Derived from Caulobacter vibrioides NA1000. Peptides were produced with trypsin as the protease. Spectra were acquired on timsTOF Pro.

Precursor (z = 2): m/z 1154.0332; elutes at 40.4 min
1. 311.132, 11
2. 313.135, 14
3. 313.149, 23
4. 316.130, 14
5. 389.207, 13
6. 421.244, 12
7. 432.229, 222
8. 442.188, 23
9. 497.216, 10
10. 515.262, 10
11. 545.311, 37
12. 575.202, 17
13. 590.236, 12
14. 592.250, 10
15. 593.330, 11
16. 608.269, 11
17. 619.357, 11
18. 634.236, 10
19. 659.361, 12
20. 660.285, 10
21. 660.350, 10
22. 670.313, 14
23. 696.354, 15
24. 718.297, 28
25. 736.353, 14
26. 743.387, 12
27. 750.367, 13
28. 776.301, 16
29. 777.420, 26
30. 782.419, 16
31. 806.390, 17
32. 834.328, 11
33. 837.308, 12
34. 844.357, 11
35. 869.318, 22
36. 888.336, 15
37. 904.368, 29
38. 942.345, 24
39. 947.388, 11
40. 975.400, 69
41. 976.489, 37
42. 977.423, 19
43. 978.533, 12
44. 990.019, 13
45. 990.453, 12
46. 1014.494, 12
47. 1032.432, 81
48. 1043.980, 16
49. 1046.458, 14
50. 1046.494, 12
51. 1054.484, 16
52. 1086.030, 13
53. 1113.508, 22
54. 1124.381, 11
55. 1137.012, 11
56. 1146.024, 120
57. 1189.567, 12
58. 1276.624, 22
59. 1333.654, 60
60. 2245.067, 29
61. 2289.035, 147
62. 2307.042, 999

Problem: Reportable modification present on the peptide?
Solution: Yes, list oxidation on M16.

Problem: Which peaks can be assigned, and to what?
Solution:
432.229 y4
545.311 y5
659.361 y7
806.390 y8
976.489 y10
990.453 y20(2+)
1054.484 y21(2+)
590.236 b5
718.297 b6
904.368 b8
975.400 b9
1032.432 b10
311.132 b3-17
2307.042 prec

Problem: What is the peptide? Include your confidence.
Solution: QAQMMQDAAGPMAGLM[+15.9949]GGLPGMK
Probability: 0.98